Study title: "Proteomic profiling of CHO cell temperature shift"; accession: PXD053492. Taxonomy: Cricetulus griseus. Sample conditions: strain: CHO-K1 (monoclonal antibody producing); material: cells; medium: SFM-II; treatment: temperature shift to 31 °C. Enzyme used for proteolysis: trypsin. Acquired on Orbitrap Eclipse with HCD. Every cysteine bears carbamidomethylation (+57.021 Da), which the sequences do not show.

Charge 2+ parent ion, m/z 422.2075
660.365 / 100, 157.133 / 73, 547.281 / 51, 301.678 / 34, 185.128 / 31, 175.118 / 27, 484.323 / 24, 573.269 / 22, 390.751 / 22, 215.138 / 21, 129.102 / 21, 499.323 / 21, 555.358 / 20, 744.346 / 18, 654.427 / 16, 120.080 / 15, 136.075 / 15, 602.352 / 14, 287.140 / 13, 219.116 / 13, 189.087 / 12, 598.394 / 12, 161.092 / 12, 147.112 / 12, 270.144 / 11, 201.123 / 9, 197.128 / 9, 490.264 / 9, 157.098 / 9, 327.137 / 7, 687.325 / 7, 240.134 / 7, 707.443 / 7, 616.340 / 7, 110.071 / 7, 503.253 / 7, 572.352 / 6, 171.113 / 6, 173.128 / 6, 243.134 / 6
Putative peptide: VGNPWDR (98%)
Modifications: none | Molecular formula: C37H54N12O11 | Error: -3.6 ppm | Explained intensity: 16% | Bond coverage: 4 of 6 | Precursor neutral mass: 842.400 Da
Assigned peaks:
660.365 / 100 <unassigned>, 157.133 / 73 <unassigned>, 547.281 / 51 <unassigned>, 301.678 / 34 <unassigned>, 185.128 / 31 <unassigned>, 175.118 / 27 <y1>, 484.323 / 24 <unassigned>, 573.269 / 22 <y4>, 390.751 / 22 <unassigned>, 215.138 / 21 <unassigned>, 129.102 / 21 <a2>, 499.323 / 21 <unassigned>, 555.358 / 20 <unassigned>, 744.346 / 18 <y6>, 654.427 / 16 <unassigned>, 120.080 / 15 <unassigned>, 136.075 / 15 <unassigned>, 602.352 / 14 <unassigned>, 287.140 / 13 <y4 2+>, 219.116 / 13 <unassigned>, 189.087 / 12 <unassigned>, 598.394 / 12 <unassigned>, 161.092 / 12 <unassigned>, 147.112 / 12 <unassigned>, 270.144 / 11 <unassigned>, 201.123 / 9 <unassigned>, 197.128 / 9 <unassigned>, 490.264 / 9 <unassigned>, 157.098 / 9 <b2>, 327.137 / 7 <unassigned>, 687.325 / 7 <y5>, 240.134 / 7 <unassigned>, 707.443 / 7 <unassigned>, 616.340 / 7 <unassigned>, 110.071 / 7 <unassigned>, 503.253 / 7 <unassigned>, 572.352 / 6 <unassigned>, 171.113 / 6 <unassigned>, 173.128 / 6 <unassigned>, 243.134 / 6 <unassigned>